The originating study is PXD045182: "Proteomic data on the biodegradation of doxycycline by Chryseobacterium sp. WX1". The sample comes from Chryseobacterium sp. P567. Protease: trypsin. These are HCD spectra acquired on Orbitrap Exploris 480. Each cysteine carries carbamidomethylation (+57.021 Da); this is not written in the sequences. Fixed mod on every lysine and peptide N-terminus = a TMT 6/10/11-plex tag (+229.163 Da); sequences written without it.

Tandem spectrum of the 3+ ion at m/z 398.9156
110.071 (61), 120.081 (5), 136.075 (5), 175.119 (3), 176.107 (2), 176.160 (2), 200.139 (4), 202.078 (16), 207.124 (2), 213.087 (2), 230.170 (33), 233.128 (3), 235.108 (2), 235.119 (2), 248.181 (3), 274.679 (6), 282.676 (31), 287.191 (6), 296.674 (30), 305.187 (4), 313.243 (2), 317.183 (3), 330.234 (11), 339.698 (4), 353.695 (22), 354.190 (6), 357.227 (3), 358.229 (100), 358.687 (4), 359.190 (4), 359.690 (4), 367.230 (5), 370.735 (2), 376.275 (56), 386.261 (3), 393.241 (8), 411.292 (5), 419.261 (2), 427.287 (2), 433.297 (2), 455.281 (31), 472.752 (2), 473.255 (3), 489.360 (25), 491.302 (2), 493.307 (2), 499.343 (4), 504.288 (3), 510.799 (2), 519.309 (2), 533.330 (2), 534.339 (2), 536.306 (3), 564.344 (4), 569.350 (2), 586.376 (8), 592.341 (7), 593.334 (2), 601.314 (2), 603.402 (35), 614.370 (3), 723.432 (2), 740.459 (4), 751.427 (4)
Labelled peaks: {"110.07": "imm H", "207.12": "internal-PH-28", "230.17": "cleaved tag", "235.12": "internal-PH", "287.19": "b1", "296.67": "b4^2", "330.23": "a2", "353.70": "b5^2", "358.23": "b2", "370.74": "y4^2", "376.28": "y1", "393.24": "parent-17^3", "419.26": "y5^2", "427.29": "a3", "455.28": "b3", "489.36": "y2", "564.34": "a4", "586.38": "y3-17", "592.34": "b4", "603.40": "y3", "723.43": "y4-17", "740.46": "y4"}
Rank 1: GAPHNIK - 99%
Modified residues: only the fixed ones | Monoisotopic mass: 1193.7286 Da | Precursor error: -3.1 ppm | Intensity explained: 72% | Bond coverage: 6 of 6 | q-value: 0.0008 | Measured neutral mass: 1193.725 Da